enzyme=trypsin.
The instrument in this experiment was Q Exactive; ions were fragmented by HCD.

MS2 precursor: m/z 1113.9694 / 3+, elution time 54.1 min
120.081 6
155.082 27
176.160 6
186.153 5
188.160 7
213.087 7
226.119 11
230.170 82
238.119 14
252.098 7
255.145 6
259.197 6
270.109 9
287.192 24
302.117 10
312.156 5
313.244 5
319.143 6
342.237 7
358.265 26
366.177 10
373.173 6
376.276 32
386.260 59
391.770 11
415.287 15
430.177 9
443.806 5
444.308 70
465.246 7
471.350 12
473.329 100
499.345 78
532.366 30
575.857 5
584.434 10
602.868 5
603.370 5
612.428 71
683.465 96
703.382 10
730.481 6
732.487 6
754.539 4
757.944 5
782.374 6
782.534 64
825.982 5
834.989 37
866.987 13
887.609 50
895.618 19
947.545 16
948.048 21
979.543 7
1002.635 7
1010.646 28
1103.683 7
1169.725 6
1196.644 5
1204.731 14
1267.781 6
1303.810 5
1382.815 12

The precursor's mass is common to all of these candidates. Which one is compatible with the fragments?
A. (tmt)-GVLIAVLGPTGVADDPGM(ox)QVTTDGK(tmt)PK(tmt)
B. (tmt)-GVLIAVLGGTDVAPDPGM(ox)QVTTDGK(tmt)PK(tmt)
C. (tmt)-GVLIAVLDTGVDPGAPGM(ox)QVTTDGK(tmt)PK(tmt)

(tmt)-GVLIAVLDTGVDPGAPGM(ox)QVTTDGK(tmt)PK(tmt), candidate C.

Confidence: high
Peaks accounted for: 376.276 -> y1, 473.329 -> y2, 887.609 -> y4, 444.308 -> y4^2+, 1002.635 -> y5, 1103.683 -> y6, 1204.731 -> y7, 602.868 -> y7^2+, 1303.810 -> y8, 866.987 -> y12^2+, 979.543 -> y15^2+, 287.192 -> b1, 386.260 -> b2, 499.345 -> b3, 612.428 -> b4, 683.465 -> b5, 782.534 -> b6, 895.618 -> b7, 1010.646 -> b8, 1267.781 -> b11, 1382.815 -> b12, 834.989 -> y12-64^2+, 947.545 -> y15-64^2+, 259.197 -> a1, 358.265 -> a2, 471.350 -> a3, 584.434 -> a4, 754.539 -> a6, 155.082 -> int PG, 213.087 -> int DP, 226.119 -> int PGA, 270.109 -> int DPG, 302.117 -> int PGM(ox), 312.156 -> int VDP, 373.173 -> int DTGV, 415.287 -> int GK(tmt), 430.177 -> int PGM(ox)Q, 230.170 -> whole tag, 603.370 -> y7^2+ 13C, 948.048 -> y15-64^2+ 13C